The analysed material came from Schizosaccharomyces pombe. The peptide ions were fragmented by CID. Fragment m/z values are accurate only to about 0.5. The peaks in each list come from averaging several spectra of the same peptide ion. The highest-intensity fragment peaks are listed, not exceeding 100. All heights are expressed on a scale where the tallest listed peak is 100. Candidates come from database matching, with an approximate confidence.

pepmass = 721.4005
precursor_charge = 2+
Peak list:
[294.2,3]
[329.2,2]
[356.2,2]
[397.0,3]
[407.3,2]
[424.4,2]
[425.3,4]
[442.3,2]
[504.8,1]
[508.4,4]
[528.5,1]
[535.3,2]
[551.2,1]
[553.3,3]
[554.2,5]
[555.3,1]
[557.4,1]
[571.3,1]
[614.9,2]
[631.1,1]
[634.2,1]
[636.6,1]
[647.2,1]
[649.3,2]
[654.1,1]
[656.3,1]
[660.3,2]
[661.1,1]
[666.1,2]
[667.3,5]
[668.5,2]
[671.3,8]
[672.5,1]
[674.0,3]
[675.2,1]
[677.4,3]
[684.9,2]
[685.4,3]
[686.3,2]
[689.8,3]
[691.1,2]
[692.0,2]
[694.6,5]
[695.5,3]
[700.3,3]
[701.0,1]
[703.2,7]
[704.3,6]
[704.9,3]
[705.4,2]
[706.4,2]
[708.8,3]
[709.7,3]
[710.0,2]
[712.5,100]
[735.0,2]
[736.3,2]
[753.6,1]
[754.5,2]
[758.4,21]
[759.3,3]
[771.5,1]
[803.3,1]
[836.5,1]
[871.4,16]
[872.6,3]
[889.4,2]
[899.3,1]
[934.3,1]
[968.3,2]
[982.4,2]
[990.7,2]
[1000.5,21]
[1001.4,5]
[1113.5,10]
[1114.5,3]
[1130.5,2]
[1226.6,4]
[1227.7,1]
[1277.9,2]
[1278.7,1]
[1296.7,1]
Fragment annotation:
y2+	294.2
b3+	329.2
y3+	407.3
b4-NH3+	425.3
b5-H2O+	553.3
b5-NH3+	554.2
b5-NH3+ M+1	555.3
b6-NH3+	667.3
y5+	671.3
prec-H2O++	712.5
y6+	758.4
y6+ M+1	759.3
y7+	871.4
y7+ M+1	872.6
y8+	1000.5
y8+ M+1	1001.4
y9+	1113.5
y9+ M+1	1114.5
y10+	1226.6
y10+ M+1	1227.7
Top candidate: QSLIELSYTLFK (confidence 99%)
Mods: none
Elemental formula: C68H108N14O20
Calculated mass: 1440.7864 Da
Bonds covered: 8 of 11
Organism: Schizosaccharomyces pombe